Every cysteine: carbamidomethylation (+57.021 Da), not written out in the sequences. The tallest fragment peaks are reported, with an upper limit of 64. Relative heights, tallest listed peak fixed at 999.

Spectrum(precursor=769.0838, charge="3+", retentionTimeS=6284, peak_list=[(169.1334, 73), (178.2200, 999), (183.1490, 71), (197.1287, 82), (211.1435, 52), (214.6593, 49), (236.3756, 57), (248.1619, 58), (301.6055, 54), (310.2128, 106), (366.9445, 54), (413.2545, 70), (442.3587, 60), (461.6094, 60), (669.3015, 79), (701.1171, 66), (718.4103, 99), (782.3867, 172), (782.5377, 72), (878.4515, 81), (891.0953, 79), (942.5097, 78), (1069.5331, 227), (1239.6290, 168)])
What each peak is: 248.1619 y2 +TK | 669.3015 y5 +CNF | 782.3867 y6 +L | 1069.5331 y9 +SSL | 1239.6290 y11 +GL | 211.1435 b2 +LP | 310.2128 b3 +V | 878.4515 y7-NH3 | 183.1490 a2
Best candidate: LPVLAGCLK[GG]GLSSLLCNFTK
Confidence: 90%
Error: -1.7 ppm
Backbone bonds with an ion: 7 of 19
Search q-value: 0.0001
Protein: DNA-dependent protein kinase catalytic subunit (PRKDC, P78527)
Residues: 217-236
Organism: Homo sapiens
Precursor neutral mass: 2304.230 Da

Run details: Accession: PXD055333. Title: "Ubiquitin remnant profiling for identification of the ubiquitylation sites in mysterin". The sample comes from Homo sapiens. Recorded for this sample: strain: HEK293T; material: cells; genotype: mysterin RING finger mutant (H4014N) overexpression; extract: K-ε-GG ubiquitin remnant peptide enrichment. Protein cleavage by trypsin. MS instrument: Orbitrap Fusion Lumos | fragmentation: HCD.